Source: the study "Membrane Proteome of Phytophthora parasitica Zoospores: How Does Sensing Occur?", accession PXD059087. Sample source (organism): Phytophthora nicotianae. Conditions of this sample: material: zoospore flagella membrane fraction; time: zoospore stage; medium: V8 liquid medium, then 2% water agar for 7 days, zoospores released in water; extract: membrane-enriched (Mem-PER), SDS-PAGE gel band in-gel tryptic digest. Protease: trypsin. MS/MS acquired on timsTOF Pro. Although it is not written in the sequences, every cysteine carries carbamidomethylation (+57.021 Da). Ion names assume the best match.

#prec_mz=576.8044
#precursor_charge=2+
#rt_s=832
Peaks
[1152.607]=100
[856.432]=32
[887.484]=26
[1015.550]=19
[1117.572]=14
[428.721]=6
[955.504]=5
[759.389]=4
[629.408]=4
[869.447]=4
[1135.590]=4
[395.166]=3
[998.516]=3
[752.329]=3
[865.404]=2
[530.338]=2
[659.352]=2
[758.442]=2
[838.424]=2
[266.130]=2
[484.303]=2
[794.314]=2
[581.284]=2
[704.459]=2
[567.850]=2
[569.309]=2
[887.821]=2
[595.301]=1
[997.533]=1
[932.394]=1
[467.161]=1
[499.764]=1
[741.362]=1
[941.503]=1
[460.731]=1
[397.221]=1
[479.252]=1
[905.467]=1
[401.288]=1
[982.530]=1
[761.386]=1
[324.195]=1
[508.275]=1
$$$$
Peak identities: 401.288 is y(3) +LLR | 530.338 is y(4) +E | 629.408 is y(5) +V | 758.442 is y(6) +E | 887.484 is y(7) +E | 1015.550 is y(8) +Q | 508.275 is y(8)^2+ | 266.130 is b(2) +HQ | 395.166 is b(3) +E | 752.329 is b(6) +EVE | 865.404 is b(7) +L | 997.533 is y(8)-18 | 998.516 is y(8)-17 | 499.764 is y(8)-17^2+ | 1152.607 is precursor
Candidates:
1. HQEEVELLR (99%)
Mods: none; Theoretical neutral mass: 1151.5935 Da; Explained intensity: 63%; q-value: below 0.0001; Residues whose order the peaks leave open: L8-R9